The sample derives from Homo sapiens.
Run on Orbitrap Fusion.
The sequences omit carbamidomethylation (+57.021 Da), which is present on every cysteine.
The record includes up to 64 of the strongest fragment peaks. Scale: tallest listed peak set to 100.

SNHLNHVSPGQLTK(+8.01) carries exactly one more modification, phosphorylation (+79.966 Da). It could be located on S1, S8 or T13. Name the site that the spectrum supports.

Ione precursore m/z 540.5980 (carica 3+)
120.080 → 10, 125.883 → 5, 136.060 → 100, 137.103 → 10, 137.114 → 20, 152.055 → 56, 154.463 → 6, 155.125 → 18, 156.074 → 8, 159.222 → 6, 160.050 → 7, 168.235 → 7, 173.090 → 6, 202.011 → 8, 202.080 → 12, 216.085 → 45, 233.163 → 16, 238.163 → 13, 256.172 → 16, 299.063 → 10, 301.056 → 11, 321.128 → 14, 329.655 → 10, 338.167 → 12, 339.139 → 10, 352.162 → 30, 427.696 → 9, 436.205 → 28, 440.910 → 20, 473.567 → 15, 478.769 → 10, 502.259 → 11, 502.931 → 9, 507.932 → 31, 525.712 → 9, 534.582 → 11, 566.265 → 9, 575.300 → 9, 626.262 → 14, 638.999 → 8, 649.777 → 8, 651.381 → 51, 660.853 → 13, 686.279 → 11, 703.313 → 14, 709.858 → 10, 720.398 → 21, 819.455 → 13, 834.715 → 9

The modification sits at S8, so the peptide is SNHLNHVS(+79.97)PGQLTK(+8.01). S8, not T13, is consistent with y2 at 256.172, b11++ at 626.262 and y6 at 651.381. Placement on S8 fits b2 at 202.080, b6++ at 352.162 and b6 at 703.313; placement on S1 does not.

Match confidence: 99%
Fragment assignments:
mz,ion
651.381,y6
507.932,precursor-H3PO4+++
352.162,b6++
436.205,b8-H3PO4++
720.398,y7-H3PO4
137.114,y1-H2O
155.125,y1
256.172,y2
473.567,y12+++
626.262,b11++
703.313,b6
321.128,b3-H2O
660.853,y12-H3PO4++
238.163,y2-H2O
819.455,y8-H3PO4
202.080,b2
534.582,precursor-H2O+++
686.279,b6-NH3
120.080,y2-NH3++
339.139,b3
478.769,y9-H3PO4++
709.858,y12++
566.265,b5